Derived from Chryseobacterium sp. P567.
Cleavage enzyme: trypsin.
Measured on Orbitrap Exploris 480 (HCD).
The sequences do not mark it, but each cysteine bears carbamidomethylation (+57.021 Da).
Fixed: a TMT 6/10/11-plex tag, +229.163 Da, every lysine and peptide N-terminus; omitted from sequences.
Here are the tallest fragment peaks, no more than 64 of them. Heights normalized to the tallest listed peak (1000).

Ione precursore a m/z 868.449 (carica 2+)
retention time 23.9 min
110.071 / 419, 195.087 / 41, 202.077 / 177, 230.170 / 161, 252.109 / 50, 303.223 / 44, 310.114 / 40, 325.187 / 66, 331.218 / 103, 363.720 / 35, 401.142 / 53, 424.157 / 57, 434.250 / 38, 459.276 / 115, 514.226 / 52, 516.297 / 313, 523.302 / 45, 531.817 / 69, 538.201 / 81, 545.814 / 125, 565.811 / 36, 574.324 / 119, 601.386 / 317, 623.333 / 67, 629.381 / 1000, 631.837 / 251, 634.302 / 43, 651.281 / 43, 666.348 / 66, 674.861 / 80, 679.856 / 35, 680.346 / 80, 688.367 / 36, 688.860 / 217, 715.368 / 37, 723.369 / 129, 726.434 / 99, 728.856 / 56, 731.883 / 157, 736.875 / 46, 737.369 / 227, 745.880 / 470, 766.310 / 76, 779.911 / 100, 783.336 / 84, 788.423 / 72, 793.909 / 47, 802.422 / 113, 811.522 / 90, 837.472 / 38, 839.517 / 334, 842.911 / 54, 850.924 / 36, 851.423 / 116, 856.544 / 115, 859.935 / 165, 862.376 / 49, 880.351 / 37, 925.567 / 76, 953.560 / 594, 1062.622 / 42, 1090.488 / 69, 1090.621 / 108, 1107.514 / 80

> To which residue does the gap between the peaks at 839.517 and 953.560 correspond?
Observed 114.043, residue mass 114.043, matched to asparagine (N).

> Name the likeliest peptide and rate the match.
TQGLPLNHGDNNLN
Probability correct: 0.99

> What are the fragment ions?
  783.34 y7
  1107.51 y10
  331.22 b1
  459.28 b2
  516.30 b3
  629.38 b4
  726.43 b5
  839.52 b6
  953.56 b7
  1090.62 b8
  545.81 b8++
  574.32 b9++
  631.84 b10++
  688.86 b11++
  745.88 b12++
  802.42 b13++
  766.31 y7-NH3
  880.35 y8-NH3
  1090.49 y10-NH3
  565.81 b9-NH3++
  679.86 b11-H2O++
  680.35 b11-NH3++
  736.88 b12-H2O++
  737.37 b12-NH3++
  793.91 b13-NH3++
  303.22 a1
  601.39 a4
  811.52 a6
  925.57 a7
  1062.62 a8
  859.94 p-NH3++
  195.09 internal HG
  252.11 internal NH
  310.11 internal HGD
  325.19 internal PLN
  401.14 internal GDNN
  424.16 internal NHGD
  110.07 H immonium
  230.17 tag ion

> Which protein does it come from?
Citrate synthase (EG352_17360, A0A1Z3W7E1, Chryseobacterium indologenes), residues 180 to 193 (not unique: other genes encoding it, 1).

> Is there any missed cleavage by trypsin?
No missed sites.

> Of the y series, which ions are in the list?
y7 and y10.